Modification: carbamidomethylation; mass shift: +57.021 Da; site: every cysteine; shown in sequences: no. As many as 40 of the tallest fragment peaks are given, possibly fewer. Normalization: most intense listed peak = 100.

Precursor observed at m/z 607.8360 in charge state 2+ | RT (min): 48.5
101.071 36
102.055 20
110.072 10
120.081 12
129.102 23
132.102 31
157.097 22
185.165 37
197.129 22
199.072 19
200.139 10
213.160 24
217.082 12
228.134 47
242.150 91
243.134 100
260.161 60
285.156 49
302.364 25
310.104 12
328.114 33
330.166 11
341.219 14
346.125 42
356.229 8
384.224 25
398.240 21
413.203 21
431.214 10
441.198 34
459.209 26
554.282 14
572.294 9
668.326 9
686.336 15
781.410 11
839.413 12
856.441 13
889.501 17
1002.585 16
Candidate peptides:
- ESEIINLGVQL (0.99)
Modifications: none
Error: +1.7 ppm
Matched intensity: 80%
Backbone bonds with an ion: 8 of 10
Protein's organism: Legionella pneumophila
Observed mass: 1213.657 Da
Matched peaks:
ion	m/z
Q immonium	101.071
a1	102.055
internal-GV-CO	129.102
y1	132.102
internal-GV	157.097
b2-H2O	199.072
internal-IN-CO	200.139
b2	217.082
internal-IN	228.134
y2-H2O	242.150
y2-NH3	243.134
y2	260.161
internal-NLG	285.156
b3-H2O	328.114
internal-SEI	330.166
y3-H2O	341.219
b3	346.125
internal-NLGV	384.224
y4-H2O	398.240
a4	431.214
b4-H2O	441.198
b4	459.209
b5-H2O	554.282
b5	572.294
b6-H2O	668.326
b6	686.336
b7-H2O	781.410
b8-NH3	839.413
b8	856.441

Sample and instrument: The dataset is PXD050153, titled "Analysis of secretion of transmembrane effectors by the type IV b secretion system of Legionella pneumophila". organism=Legionella pneumophila. Digestion protease: trypsin. Note that the data were acquired on Q Exactive with HCD fragmentation.